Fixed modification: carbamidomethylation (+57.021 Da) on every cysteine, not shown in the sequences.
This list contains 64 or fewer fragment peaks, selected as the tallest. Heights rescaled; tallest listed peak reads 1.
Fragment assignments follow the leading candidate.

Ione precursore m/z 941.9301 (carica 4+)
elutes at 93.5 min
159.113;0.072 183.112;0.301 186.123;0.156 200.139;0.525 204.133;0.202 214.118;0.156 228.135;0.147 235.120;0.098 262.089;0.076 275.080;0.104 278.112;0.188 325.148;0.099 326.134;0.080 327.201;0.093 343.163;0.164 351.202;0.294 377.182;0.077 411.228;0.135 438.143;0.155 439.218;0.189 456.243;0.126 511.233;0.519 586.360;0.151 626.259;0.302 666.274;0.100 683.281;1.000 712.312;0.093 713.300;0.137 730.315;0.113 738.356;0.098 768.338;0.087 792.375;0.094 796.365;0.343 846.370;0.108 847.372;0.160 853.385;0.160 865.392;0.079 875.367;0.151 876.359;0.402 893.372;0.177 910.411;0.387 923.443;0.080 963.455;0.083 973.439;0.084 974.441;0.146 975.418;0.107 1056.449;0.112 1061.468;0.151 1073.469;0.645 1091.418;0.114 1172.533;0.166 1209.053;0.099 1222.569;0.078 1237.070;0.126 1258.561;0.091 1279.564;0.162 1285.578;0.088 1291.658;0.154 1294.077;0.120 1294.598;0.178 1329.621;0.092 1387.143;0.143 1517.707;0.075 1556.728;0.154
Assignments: y2 +GK 204.133, y3 +F 351.202, y4 +C 511.233, y5 +N(+0.98) 626.259, y6 +G 683.281, y7 +I 796.365, y8 +N 910.411, y9 +Y 1073.469, y10 +V 1172.533, y23(2+) 1237.070, y24(2+) +N 1294.077, y26(2+) +SV 1387.143, b2 +QV 228.135, b3 +D 343.163, b4 +L 456.243, b6 +CN 730.315, b7 +Y 893.372, b16(2+) 865.392, y2-18 186.123, y9-17 1056.449, y24-17(2+) 1285.578, b3-18 325.148, b3-17 326.134, b4-17 439.218, b6-18 712.312, b6-17 713.300, b7-18 875.367, b7-17 876.359, b8-18 974.441, b8-17 975.418, b9-18 1061.468, b18-18(2+) 973.439, b22-18(2+) 1209.053, a2 200.139, VN internal 214.118, HP internal 235.120, CN internal 275.080, NY internal 278.112, NYV internal 377.182, CNY internal 438.143
Peptide: QVDLCNYVSVNGATAHPHIENDGTVYNIGN(+0.98)CFGK, 99%
PTMs: deamidation on N30
Molecular formula: C161H242N46O55S2
Taxon: Homo sapiens

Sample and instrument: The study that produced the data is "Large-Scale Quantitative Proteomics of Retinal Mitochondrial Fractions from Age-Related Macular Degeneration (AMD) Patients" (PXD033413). Species of origin: Homo sapiens. Sample details: material: retinal pigment epithelium, organelle-enriched fraction; clinical group: no AMD (Minnesota Grading System stage 1). Protein cleavage by trypsin. Run on Orbitrap Fusion Lumos.